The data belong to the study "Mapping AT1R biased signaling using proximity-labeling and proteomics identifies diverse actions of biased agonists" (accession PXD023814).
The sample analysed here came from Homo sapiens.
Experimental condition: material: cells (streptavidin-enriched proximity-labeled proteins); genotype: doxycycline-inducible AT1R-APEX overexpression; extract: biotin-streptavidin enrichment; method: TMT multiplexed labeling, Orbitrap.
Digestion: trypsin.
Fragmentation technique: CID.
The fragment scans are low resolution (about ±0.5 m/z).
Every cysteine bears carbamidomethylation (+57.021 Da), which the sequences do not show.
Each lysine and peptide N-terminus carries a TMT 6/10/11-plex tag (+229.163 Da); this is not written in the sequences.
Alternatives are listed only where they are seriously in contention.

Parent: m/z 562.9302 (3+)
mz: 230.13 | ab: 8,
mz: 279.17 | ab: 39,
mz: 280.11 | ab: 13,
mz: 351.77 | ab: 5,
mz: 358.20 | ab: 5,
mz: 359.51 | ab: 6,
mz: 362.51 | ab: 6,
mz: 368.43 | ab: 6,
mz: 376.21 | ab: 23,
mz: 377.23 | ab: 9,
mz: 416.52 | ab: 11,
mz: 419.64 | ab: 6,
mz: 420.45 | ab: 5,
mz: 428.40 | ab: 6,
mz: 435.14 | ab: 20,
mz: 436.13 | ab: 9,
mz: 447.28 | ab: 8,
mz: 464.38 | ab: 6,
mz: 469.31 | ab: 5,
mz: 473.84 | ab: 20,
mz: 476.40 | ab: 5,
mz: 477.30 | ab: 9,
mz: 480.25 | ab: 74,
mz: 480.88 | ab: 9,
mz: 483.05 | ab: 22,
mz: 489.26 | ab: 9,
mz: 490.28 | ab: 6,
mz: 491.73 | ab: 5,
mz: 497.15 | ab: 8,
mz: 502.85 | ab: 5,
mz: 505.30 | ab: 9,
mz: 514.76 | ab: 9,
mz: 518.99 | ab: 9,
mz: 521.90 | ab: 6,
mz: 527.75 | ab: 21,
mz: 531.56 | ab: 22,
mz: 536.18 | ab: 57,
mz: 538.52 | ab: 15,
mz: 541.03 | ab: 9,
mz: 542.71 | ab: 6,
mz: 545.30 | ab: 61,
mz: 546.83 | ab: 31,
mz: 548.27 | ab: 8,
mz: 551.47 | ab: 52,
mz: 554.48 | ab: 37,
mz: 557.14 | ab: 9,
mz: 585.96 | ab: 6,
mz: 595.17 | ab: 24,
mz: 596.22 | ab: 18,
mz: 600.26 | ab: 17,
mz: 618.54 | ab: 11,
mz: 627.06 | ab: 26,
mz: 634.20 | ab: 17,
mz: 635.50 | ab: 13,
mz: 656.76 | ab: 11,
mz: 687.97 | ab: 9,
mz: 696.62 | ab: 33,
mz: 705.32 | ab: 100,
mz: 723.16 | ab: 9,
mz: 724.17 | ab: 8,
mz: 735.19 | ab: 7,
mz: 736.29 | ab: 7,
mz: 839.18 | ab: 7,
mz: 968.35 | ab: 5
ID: QFETNDQCRPY (almost certain)
Precursor error: +1.0 ppm | Share of listed intensity explained: 32% | Source protein: Sulfate transporter (SLC26A2, P50443) | Protein positions: 41-51 | Species: Homo sapiens | Neutral mass: 1685.769 Da | Order not fixed by the main ion series: P10-Y11
Ions assigned: 279.17 [y2] | 435.14 [y3] | 595.17 [y4] | 723.16 [y5] | 419.64 [y6²⁺] | 358.20 [b1] | 505.30 [b2] | 634.20 [b3] | 735.19 [b4] | 483.05 [b6²⁺] | 546.83 [b7²⁺] | 627.06 [b8²⁺] | 705.32 [b9²⁺] | 473.84 [b6-H2O²⁺] | 557.14 [prec-H2O³⁺]